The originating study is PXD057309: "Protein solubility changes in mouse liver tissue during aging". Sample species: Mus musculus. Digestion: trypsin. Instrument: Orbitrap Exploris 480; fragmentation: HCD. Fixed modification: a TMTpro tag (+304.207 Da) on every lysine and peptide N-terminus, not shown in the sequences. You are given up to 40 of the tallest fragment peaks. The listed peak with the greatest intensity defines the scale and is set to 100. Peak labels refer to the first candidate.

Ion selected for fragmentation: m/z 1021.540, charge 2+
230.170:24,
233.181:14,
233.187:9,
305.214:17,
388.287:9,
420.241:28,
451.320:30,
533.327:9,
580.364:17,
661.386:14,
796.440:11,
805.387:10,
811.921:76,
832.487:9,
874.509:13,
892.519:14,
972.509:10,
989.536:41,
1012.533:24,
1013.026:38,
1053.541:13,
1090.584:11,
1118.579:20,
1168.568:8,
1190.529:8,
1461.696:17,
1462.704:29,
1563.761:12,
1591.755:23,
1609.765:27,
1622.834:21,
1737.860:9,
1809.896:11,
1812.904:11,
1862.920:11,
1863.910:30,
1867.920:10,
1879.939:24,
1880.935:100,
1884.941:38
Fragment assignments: y1 +K 451.320, y2 +E 580.364, y4 +SE 796.440, y6 +EQ 1053.541, y7 +D 1168.568, y11 1622.834, y11^2 811.921, b1 +D 420.241, b2 +L 533.327, b3 +Q 661.386, b5 +GR 874.509, b6 +D 989.536, b7 +E 1118.579, b10 +QSE 1462.704, b11 +E 1591.755, b6-17 972.509, a7 1090.584, a11 1563.761, parent-18^2 1012.533, parent-17^2 1013.026, cleaved tag 305.214
Shortlist:
1) DLQGRDEQSEEK (near certain)
Molecular formula: C72[13C]14H142N20[15N]4O32
Monoisotopic mass: 2041.0573 Da
Bond coverage: 9 of 11
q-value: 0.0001
Order not fixed by the main ion series: G4-R5, S9-E10